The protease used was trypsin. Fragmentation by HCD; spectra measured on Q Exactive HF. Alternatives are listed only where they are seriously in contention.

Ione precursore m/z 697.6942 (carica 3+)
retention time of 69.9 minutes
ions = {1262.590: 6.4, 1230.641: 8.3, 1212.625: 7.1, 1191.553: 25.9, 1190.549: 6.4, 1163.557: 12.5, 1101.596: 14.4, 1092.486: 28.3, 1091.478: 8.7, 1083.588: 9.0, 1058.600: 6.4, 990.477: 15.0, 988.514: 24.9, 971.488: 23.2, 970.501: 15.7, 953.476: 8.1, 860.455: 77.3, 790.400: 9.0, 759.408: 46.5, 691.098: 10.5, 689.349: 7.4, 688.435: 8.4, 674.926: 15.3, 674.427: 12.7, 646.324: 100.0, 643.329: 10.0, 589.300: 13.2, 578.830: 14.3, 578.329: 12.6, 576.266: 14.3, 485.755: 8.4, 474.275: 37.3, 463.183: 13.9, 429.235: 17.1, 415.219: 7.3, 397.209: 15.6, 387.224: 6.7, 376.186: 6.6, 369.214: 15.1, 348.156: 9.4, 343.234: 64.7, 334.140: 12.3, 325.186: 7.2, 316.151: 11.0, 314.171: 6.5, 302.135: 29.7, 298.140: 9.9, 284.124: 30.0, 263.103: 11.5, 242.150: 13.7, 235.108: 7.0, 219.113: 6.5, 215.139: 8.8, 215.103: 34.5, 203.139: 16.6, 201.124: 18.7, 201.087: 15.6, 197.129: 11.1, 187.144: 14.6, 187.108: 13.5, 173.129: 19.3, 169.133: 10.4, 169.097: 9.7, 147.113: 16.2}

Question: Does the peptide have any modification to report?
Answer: No, nothing to report.

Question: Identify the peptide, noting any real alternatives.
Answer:
1) VDSILDFAELQTLGDMPVK, probability 99%

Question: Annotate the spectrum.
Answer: 646.32 -> y6; 860.46 -> y8; 343.23 -> y3; 759.41 -> y7; 474.28 -> y4; 215.10 -> b2; 284.12 -> b3-H2O; 302.14 -> b3; 988.51 -> y9; 971.49 -> y9-NH3; 173.13 -> internal SI-CO; 201.12 -> internal SI; 429.24 -> internal DSIL; 147.11 -> y1; 970.50 -> y9-H2O; 397.21 -> b4-H2O; 201.09 -> internal AE; 990.48 -> b9; 187.14 -> internal TL-CO; 1101.60 -> y10; 463.18 -> internal DFAE; 242.15 -> internal LQ; 187.11 -> a2; 589.30 -> y5; 334.14 -> internal DFA; 263.10 -> internal DF; 197.13 -> internal PV; 316.15 -> internal DSI; 169.13 -> internal PV-CO; 643.33 -> b6; 298.14 -> internal DSI-H2O; 348.16 -> internal FAE; 1083.59 -> y10-H2O; 790.40 -> b7; 215.14 -> internal TL; 485.76 -> y9-H2O++; 1230.64 -> y11; 415.22 -> b4; 1212.63 -> y11-H2O; 235.11 -> internal DF-CO; 387.22 -> a4; 376.19 -> internal LDF; 219.11 -> internal FA; 314.17 -> internal AEL

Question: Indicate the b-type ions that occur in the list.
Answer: b2, b3, b4, b6, b7 and b9.

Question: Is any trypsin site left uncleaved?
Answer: There are none.

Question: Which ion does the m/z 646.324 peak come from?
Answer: The peak at m/z 646.324 is the ion y6, which here means the last 6 residues (GDMPVK), charge 1+.

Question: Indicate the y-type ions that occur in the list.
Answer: y1, y3, y4, y5, y6, y7, y8, y9, y10 and y11.